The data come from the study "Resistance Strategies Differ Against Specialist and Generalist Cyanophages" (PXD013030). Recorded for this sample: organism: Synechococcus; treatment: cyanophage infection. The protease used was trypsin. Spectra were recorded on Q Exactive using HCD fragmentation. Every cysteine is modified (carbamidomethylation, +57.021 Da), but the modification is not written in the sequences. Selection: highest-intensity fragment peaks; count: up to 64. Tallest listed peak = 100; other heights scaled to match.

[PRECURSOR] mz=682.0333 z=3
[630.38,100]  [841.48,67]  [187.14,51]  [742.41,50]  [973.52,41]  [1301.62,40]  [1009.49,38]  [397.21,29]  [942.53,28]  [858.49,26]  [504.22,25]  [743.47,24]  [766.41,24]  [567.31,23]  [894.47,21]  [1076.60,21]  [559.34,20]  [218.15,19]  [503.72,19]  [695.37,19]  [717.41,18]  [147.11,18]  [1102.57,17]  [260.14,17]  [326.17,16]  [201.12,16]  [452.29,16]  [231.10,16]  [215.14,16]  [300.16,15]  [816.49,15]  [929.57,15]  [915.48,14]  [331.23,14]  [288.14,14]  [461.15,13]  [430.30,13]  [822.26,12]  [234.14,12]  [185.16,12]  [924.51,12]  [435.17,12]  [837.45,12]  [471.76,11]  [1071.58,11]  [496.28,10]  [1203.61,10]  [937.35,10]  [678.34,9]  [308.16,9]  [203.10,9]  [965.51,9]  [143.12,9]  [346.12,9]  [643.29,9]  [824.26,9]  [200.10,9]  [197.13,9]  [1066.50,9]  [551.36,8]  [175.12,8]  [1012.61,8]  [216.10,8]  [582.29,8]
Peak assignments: 147.11 y1 +K, 218.15 y2 +A, 331.23 y3 +I, 430.30 y4 +V, 559.34 y5 +E, 630.38 y6 +A, 743.47 y7 +I, 858.49 y8 +D, 973.52 y9 +D, 1102.57 y10 +E, 1203.61 y11 +T, 915.48 y16(2+), 215.14 b2 +TL, 742.41 b6, 841.48 b7 +V, 942.53 b8 +T, 471.76 b8(2+), 1071.58 b9 +E, 1301.62 b11 +DD, 201.12 y2-NH3, 197.13 b2-H2O, 924.51 b8-H2O, 187.14 a2, 203.10 int(TE-CO), 231.10 int(TE), 300.16 int(DIA), 346.12 int(TED), 461.15 int(TEDD)
Suggested sequence: TLLREEVTEDDIAEVIAK
Posterior probability: 99%
PTMs: none
Intensity explained: 57%